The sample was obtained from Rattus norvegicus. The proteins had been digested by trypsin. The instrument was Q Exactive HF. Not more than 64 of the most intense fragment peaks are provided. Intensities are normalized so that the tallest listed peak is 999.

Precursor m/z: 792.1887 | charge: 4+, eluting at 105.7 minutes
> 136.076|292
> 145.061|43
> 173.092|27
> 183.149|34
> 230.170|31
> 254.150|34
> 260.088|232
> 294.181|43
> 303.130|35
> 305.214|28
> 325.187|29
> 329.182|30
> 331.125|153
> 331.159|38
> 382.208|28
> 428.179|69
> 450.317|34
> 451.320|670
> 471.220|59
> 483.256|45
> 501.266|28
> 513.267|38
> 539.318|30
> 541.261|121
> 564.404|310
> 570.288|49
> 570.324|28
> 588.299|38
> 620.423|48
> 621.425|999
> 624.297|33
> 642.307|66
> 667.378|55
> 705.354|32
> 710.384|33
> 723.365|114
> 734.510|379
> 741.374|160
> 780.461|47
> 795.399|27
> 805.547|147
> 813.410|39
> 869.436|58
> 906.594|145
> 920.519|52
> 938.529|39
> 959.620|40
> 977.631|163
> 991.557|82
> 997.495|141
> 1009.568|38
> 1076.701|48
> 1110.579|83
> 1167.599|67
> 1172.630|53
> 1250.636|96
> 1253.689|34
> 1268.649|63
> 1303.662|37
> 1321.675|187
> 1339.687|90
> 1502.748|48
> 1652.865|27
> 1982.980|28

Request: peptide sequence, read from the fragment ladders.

From precursor m/z 792.1887 and charge 4+, the neutral mass comes to 3164.726 Da.

The y series is read from the C-terminus and starts from water plus a proton (19.018):
y1 451.320: +432.302 = K(+304.21)
y2 564.404: +113.084 = L/I
y3 621.425: +57.021 = G
y4 734.510: +113.085 = L/I
y5 805.547: +71.037 = A
y6 906.594: +101.047 = T
y7 977.631: +71.037 = A
y8 1076.701: +99.070 = V
Mass difference, last y ion to MH+: 2089.03 = unidentified residues

Reading from the N-terminal end, the b series starts at a proton (1.007):
b2 145.061: +144.054 = a gap (could be G + S, in either order)
b3 260.088: +115.027 = D
b4 331.125: +71.037 = A
b5 428.179: +97.054 = P
b6 541.261: +113.082 = L/I
b7 642.307: +101.046 = T
b8 741.374: +99.067 = V
b9 869.436: +128.062 = Q
b10 997.495: +128.059 = Q
b11 1110.579: +113.084 = L/I
b12 1167.599: +57.020 = G
b13 1268.649: +101.050 = T
b14 1339.687: +71.038 = A
b15 1502.748: +163.061 = Y

From b 1502.748, y 1076.701 and the neutral mass: 587.29 = unidentified residues

These steps get as far as [144.054 Da]DAPLTVQQLGTAY[587.29 Da]VATALGLK(tmtpro), leaving the gaps open. L is written for L/I.

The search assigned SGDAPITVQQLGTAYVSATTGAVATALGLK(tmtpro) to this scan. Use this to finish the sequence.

144.054: SG, 144.053 by calculation
587.29: VSATTGA, 587.291 by calculation
Total: 3164.725 Da calculated, 3164.726 Da from the precursor.

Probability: 0.99
Identified fragments: 136.076 is Y immonium, 145.061 is b2, 173.092 is internal TA, 260.088 is b3, 303.130 is a4, 305.214 is cleaved tag, 329.182 is internal TVQ, 331.125 is b4, 331.159 is internal ATTG, 428.179 is b5, 451.320 is y1, 513.267 is a6, 539.318 is internal PITVQ, 541.261 is b6, 564.404 is y2, 621.425 is y3, 624.297 is b7-H2O, 642.307 is b7, 667.378 is internal PITVQQ, 723.365 is b8-H2O, 734.510 is y4, 741.374 is b8, 805.547 is y5, 869.436 is b9, 906.594 is y6, 959.620 is y7-H2O, 977.631 is y7, 991.557 is y18-NH3^2+, 997.495 is b10, 1076.701 is y8, 1110.579 is b11, 1167.599 is b12, 1250.636 is b13-H2O, 1268.649 is b13, 1321.675 is b14-H2O, 1339.687 is b14, 1502.748 is b15